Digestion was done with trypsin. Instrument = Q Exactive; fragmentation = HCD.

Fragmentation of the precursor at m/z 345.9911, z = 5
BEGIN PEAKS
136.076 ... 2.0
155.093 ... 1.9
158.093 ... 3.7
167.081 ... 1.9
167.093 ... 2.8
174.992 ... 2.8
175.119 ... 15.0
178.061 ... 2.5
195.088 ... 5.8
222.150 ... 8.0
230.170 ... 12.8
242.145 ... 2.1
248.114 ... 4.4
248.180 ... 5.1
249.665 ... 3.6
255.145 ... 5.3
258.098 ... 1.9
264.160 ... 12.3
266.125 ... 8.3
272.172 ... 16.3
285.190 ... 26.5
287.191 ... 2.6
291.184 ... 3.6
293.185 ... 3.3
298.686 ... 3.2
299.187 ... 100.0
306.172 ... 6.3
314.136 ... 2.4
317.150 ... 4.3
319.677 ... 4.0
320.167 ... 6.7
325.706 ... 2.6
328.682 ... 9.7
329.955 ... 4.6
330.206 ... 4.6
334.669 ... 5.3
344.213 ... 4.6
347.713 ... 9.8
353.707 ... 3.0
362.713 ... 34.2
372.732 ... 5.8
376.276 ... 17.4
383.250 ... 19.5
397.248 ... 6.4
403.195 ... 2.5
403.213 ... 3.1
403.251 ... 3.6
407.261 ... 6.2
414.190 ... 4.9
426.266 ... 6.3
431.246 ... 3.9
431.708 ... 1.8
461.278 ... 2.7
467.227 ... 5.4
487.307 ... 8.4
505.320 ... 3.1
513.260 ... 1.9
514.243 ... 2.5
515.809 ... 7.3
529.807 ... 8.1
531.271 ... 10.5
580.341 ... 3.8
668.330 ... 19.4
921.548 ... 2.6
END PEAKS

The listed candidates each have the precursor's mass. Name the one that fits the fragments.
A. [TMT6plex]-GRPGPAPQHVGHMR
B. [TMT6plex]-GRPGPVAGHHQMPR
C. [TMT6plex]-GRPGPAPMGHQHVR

B, namely [TMT6plex]-GRPGPVAGHHQMPR.

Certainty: near certain
Peak assignments: [(158.093, "y1-17"), (167.093, "int GH-28"), (175.119, "y1"), (195.088, "int GH"), (222.150, "b2^2"), (230.170, "whole tag"), (255.145, "y2-17"), (266.125, "int HQ"), (272.172, "y2"), (287.191, "b1"), (299.187, "b4^2"), (334.669, "y5^2"), (347.713, "b5^2"), (397.248, "b6^2"), (403.195, "y6^2"), (403.213, "y3"), (426.266, "b2-17"), (431.708, "y7^2"), (461.278, "b8^2"), (467.227, "y8^2"), (513.260, "y4-18"), (514.243, "y4-17"), (529.807, "b9^2"), (531.271, "y4"), (580.341, "b4-17"), (668.330, "y5"), (921.548, "b8")]